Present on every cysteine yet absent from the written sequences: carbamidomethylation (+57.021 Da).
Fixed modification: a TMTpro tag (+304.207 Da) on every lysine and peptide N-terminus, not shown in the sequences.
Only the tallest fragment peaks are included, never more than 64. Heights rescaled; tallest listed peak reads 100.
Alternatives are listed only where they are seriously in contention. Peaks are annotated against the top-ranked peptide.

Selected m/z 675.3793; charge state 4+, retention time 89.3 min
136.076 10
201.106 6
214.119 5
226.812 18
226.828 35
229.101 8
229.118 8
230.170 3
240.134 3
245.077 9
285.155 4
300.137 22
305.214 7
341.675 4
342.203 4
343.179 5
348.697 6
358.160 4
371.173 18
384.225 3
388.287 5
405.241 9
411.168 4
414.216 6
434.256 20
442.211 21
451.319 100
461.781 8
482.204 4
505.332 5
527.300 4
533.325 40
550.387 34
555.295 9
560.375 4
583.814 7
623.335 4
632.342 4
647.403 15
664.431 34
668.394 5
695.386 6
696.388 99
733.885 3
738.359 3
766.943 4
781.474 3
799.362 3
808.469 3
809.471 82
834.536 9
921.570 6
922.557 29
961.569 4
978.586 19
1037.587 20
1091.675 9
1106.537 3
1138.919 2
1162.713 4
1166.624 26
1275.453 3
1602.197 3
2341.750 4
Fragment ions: 451.319 -> y1+, 696.388 -> b3+, 809.471 -> b4+, 533.325 -> b2+, 550.387 -> y2+, 664.431 -> y3+, 922.557 -> b5+, 1166.624 -> b7+, 300.137 -> internal PMA, 442.211 -> internal PMAAA, 1037.587 -> b6+, 434.256 -> b1+, 978.586 -> y7+, 371.173 -> internal PMAA, 647.403 -> y3-NH3+, 136.076 -> immonium Y, 834.536 -> y5+, 1091.675 -> y8+, 245.077 -> internal DE, 555.295 -> internal PMAAAI, 229.101 -> internal PM, 229.118 -> internal ID, 305.214 -> intact tag, 921.570 -> y6+, 201.106 -> internal PM-CO, 668.394 -> a3+, 505.332 -> a2+, 214.119 -> internal NV, 342.203 -> internal LID, 358.160 -> internal IDE, 766.943 -> y13++, 961.569 -> y7-NH3+, 1162.713 -> y9+, 285.155 -> internal GLN, 384.225 -> internal GLNV, 781.474 -> a4+
Candidate: EVYLIDEPMAAAIGSGLNVK
Conf.: confident, 99%
Modifications: only the fixed ones
Elemental formula: C109[13C]14H202N24[15N]4O36S
Monoisotopic mass: 2697.4908 Da
Cleavages seen: 15 of 19
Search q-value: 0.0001
Order not fixed by the main ion series: P8-A11, G16-L17

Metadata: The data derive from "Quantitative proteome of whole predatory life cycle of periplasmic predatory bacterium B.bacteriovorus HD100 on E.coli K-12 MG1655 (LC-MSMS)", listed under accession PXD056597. The sample originates from Bdellovibrio bacteriovorus HD100. Sample details: strain: HD100 and K-12 MG1655; material: cell pellet; genotype: wild type; medium: Ca/HEPES buffer. Digest: trypsin. Measured on Orbitrap Fusion Lumos.